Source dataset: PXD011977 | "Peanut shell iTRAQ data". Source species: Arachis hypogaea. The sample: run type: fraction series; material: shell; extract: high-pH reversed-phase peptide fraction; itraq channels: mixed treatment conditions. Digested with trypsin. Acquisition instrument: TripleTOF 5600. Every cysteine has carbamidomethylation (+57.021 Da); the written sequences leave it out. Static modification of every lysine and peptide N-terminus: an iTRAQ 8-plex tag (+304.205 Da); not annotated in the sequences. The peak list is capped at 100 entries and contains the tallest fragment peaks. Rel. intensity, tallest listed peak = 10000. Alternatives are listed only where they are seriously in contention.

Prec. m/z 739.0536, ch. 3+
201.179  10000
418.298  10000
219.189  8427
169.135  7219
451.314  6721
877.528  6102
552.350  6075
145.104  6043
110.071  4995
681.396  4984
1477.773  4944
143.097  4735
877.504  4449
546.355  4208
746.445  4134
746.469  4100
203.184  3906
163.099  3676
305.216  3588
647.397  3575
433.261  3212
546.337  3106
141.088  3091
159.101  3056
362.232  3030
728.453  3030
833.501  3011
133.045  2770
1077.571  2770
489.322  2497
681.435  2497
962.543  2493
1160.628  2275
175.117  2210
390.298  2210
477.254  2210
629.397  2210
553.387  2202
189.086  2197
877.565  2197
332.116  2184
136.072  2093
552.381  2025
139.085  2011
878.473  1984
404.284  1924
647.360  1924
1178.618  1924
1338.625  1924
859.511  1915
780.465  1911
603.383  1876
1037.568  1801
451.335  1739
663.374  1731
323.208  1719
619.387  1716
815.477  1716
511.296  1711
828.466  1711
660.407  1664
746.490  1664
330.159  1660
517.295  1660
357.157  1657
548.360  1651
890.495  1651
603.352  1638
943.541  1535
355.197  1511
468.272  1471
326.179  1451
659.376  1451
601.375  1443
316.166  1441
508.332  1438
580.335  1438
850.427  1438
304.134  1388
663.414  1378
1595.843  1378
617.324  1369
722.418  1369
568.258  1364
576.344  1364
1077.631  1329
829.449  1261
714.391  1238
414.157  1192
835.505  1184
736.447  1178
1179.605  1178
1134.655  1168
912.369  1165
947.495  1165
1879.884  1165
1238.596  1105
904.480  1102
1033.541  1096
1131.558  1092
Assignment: IAGTVSEDTCPVETK
Probability: 99%
Could also be: none
Calculated mass: 2214.1663 Da; Error: -12.3 ppm; Matched intensity: 27%; Cleavages seen: 12 of 14; Protein's organism: Arachis hypogaea; Neutral mass: 2214.139 Da; Order taken from the database: A2-G3, E13-T14
Fragment assignments:
- internal CPV, 357.157
- a1+, 390.298
- b1+, 418.298
- y1+, 451.314
- b3+, 546.355
- b4-H2O+, 629.397
- b4+, 647.397
- y3+, 681.396
- b5-H2O+, 728.453
- b5+, 746.469
- y4+, 780.465
- b6-H2O+, 815.477
- b6+, 833.501
- y5-H2O+, 859.511
- y5+, 877.528
- b7+, 962.543
- y6+, 1037.568
- b8+, 1077.571
- b9-H2O+, 1160.628
- b9+, 1178.618
- b10+, 1338.625